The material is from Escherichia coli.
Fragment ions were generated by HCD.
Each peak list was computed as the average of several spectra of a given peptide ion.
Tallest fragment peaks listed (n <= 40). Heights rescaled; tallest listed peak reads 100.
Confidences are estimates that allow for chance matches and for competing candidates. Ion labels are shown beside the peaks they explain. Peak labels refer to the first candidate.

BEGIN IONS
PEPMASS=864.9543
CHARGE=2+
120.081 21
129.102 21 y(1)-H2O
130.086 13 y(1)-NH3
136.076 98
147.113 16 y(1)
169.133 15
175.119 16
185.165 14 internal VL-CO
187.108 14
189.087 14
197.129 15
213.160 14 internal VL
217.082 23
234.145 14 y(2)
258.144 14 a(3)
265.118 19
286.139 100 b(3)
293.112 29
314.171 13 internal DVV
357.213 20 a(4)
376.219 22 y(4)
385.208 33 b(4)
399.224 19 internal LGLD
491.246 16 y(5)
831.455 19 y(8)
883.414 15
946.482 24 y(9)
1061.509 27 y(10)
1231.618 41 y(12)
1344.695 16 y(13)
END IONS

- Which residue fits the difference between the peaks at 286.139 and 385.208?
  The peaks are 99.069 apart, matching valine (V) with residue mass 99.068.

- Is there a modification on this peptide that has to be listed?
  Yes. The peptide carries the following: deamidation on N9.

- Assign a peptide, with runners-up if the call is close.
  ADVVLGLDN(+0.98)NLLDAASK (85%); alternatively ADVVLGLDNN(+0.98)LLDAASK (10%)

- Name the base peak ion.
  For m/z 286.139, the assignment is b(3): the first 3 residues (ADV), charge 1+.

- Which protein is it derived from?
  Thiamine-binding periplasmic protein (thiB, P31550), residues 76 to 92.

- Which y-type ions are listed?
  y1, y2, y4, y5, y8, y9, y10, y12 and y13.